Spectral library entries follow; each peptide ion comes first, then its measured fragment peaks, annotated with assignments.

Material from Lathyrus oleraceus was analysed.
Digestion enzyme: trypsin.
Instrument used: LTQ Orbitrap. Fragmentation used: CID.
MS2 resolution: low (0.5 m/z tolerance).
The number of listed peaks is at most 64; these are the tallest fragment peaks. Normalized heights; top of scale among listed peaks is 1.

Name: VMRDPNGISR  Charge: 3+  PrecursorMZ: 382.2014
<peaks>
203.1 = 0.118 = a2
230.8 = 0.066
251.6 = 0.096 = b4²⁺
256.1 = 0.232
262.1 = 0.539 = y2
297.5 = 0.069
306.5 = 0.093
308.7 = 0.120
313.3 = 0.327
322.3 = 0.674 = y6²⁺
336.9 = 0.063
339.0 = 0.058
343.0 = 0.058
348.6 = 0.071
357.2 = 0.219 = b6²⁺ or y3-H2O
357.9 = 0.073
360.3 = 0.096
361.2 = 0.115
362.1 = 0.159
363.4 = 0.144
364.3 = 0.251
365.3 = 0.186
366.5 = 0.140
367.4 = 0.149
369.5 = 0.118
370.5 = 0.203
371.3 = 0.085
372.5 = 0.218
373.4 = 0.332
374.5 = 0.091
375.6 = 0.524
376.3 = 1.000 = parent-H2O³⁺
414.4 = 0.122
419.3 = 0.098
420.0 = 0.391
428.2 = 0.083
432.3 = 0.344 = y4
433.6 = 0.378
434.3 = 0.063
438.2 = 0.059
439.3 = 0.058
440.1 = 0.060
441.4 = 0.213
442.2 = 0.105
444.6 = 0.064
447.9 = 0.188
449.1 = 0.396
454.4 = 0.077
457.7 = 0.566 = y8²⁺
458.4 = 0.165
460.2 = 0.156
500.2 = 0.063
502.2 = 0.527 = b4
503.3 = 0.070 = b4 iso1
511.3 = 0.093
514.7 = 0.257
515.5 = 0.129
516.4 = 0.063
521.9 = 0.104
523.3 = 0.323 = y9²⁺
524.0 = 0.127
563.4 = 0.075
616.4 = 0.120
633.5 = 0.074
</peaks>
Estimated confidence: confident, 98%

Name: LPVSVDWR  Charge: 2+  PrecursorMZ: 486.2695
<peaks>
169.2 = 0.015
183.1 = 0.030 = a2
197.0 = 0.020
211.1 = 0.059 = b2
310.3 = 0.064 = b3
337.2 = 0.022
354.3 = 0.023
355.2 = 0.017
361.2 = 1.000 = y2
362.2 = 0.110 = y2 iso1
379.2 = 0.020 = b4-H2O
381.4 = 0.031 = y6²⁺
397.1 = 0.024 = b4
401.2 = 0.013
417.9 = 0.019
420.7 = 0.022 = y7-H2O²⁺
429.9 = 0.486 = y7²⁺
434.4 = 0.016
452.2 = 0.012
467.3 = 0.036
468.3 = 0.057 = a5
469.4 = 0.015
471.3 = 0.019
474.5 = 0.015
476.3 = 0.102 = y3
477.4 = 0.081
478.4 = 0.015
498.3 = 0.065
499.3 = 0.013
514.9 = 0.014
535.0 = 0.011
575.3 = 0.079 = y4
576.3 = 0.023 = y4 iso1
593.3 = 0.024 = b6-H2O
604.6 = 0.011
611.3 = 0.688 = b6
612.3 = 0.148 = b6 iso1
620.7 = 0.022
621.6 = 0.014
662.4 = 0.287 = y5
663.4 = 0.064 = y5 iso1
702.5 = 0.011
761.4 = 0.256 = y6
762.4 = 0.062 = y6 iso1
786.4 = 0.012
858.4 = 0.043 = y7
859.4 = 0.013 = y7 iso1
</peaks>
Estimated confidence: confident, 99%

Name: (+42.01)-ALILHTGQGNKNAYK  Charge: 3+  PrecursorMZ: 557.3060
<peaks>
199.2 = 0.017
227.0 = 0.066 = b2
235.2 = 0.016
312.1 = 0.033
340.1 = 0.084 = b3
406.7 = 0.034
429.5 = 0.026
438.6 = 0.022
444.4 = 0.050
453.3 = 0.026 = b4
463.0 = 0.016
464.7 = 0.054
465.5 = 0.021
476.1 = 0.036
482.2 = 0.182 = y13³⁺
490.4 = 0.032 = y9²⁺
495.2 = 0.015
514.0 = 0.064
518.2 = 0.021
519.9 = 0.380 = y14³⁺
536.6 = 0.017
541.0 = 0.126 = y10²⁺
543.6 = 0.023
545.5 = 0.027
546.3 = 0.017
547.7 = 0.015
548.6 = 0.022
589.6 = 0.028
590.4 = 0.019
591.5 = 0.033
592.7 = 0.025
600.6 = 0.171 = y11-H2O²⁺
601.6 = 0.031
609.6 = 0.414 = y11²⁺
610.4 = 0.031
647.0 = 0.025
648.2 = 0.068
649.1 = 0.025
650.4 = 0.021
657.2 = 0.169 = y12-H2O²⁺ or y12-NH3²⁺
658.1 = 0.035
666.1 = 1.000 = y12²⁺
681.1 = 0.017
684.3 = 0.038
702.8 = 0.016
704.1 = 0.200
705.1 = 0.033
713.7 = 0.061
714.6 = 0.023
722.6 = 0.414 = y13²⁺
723.6 = 0.039
748.6 = 0.017
754.1 = 0.018
762.7 = 0.023
770.1 = 0.018
771.4 = 0.019
779.2 = 0.097 = y14²⁺
785.6 = 0.032
813.4 = 0.024
857.4 = 0.051
858.5 = 0.018
928.5 = 0.028
942.4 = 0.033
979.5 = 0.018 = y9
</peaks>
Estimated confidence: confident, 99%

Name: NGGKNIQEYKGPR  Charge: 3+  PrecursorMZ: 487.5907
<peaks>
310.8 = 0.184
329.2 = 0.211 = y3
377.5 = 0.077
430.6 = 0.178
432.2 = 0.080
437.4 = 0.074
440.5 = 0.073
449.3 = 0.101
449.9 = 0.282
452.0 = 0.073
453.1 = 0.087
454.1 = 0.098
455.2 = 0.096
456.4 = 0.123
457.3 = 0.109
458.1 = 0.100
461.3 = 0.070
462.2 = 0.091
464.0 = 0.079
465.0 = 0.109
466.2 = 0.208
467.3 = 0.321
468.6 = 0.266
469.5 = 0.307
470.3 = 0.212
471.3 = 0.336 = b5
472.2 = 0.143 = b5 iso1
473.1 = 0.156
474.7 = 0.226
475.3 = 0.128
476.1 = 0.795
478.0 = 1.000
479.1 = 0.478
480.0 = 0.074
481.0 = 0.069
481.9 = 0.070
553.0 = 0.411 = y9²⁺
553.8 = 0.069
557.2 = 0.082
558.4 = 0.099
568.3 = 0.068
572.3 = 0.083
587.5 = 0.081
600.6 = 0.098
605.3 = 0.090
616.1 = 0.100
617.1 = 0.123 = y10²⁺
619.1 = 0.067
620.2 = 0.078 = y5
629.4 = 0.078
632.4 = 0.071
644.3 = 0.076
645.3 = 0.098 = y11²⁺
645.9 = 0.110
651.6 = 0.121
652.6 = 0.076
673.6 = 0.166
674.6 = 0.104
731.5 = 0.074
749.4 = 0.065 = y6
760.4 = 0.245
761.4 = 0.094
774.4 = 0.290
775.4 = 0.118
</peaks>
Estimated confidence: confident, 99%